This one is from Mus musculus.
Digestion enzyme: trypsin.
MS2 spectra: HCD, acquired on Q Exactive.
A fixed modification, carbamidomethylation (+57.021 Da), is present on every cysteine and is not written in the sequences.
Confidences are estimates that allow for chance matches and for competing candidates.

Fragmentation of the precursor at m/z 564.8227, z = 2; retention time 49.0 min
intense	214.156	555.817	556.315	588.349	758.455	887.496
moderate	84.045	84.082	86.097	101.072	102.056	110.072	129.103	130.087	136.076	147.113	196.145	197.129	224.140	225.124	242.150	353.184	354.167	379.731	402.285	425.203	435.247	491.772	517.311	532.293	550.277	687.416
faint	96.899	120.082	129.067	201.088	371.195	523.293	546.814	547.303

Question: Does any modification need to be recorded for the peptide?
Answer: Modifications to report: none.

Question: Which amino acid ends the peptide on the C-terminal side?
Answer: Lysine, symbol K.

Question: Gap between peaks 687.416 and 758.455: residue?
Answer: Here the gap is 71.039, a match for alanine (A) with its residue mass of 71.037.

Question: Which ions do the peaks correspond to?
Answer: y1 at 147.11, y3 at 402.29, y4 at 517.31, y5 at 588.35, y6 at 687.42, y7 at 758.46, y7++ at 379.73, y8 at 887.50, b2 at 242.15, b3 at 371.20, b9++ at 491.77, y1-H2O at 129.10, y1-NH3 at 130.09, y8-H2O++ at 435.25, b2-H2O at 224.14, b2-NH3 at 225.12, b3-H2O at 353.18, b3-NH3 at 354.17, b4-NH3 at 425.20, b5-H2O at 523.29, a1 at 101.07, a2 at 214.16, precursor-H2O++ at 555.82, precursor-NH3++ at 556.32, int(EA) at 201.09, imm E-H2O at 84.05, imm K-NH3 at 84.08, imm L/I at 86.10, imm E at 102.06

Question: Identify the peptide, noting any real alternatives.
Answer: QLEAVADRVK
Chance of being right: 99%

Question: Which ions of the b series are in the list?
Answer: b2, b3 and b9.

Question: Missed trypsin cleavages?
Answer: The enzyme failed to cut after R8, giving a count of 1.

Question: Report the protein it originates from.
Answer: Ubiquinone biosynthesis monooxygenase COQ6, mitochondrial (Coq6, Q8R1S0), residues 163 to 172.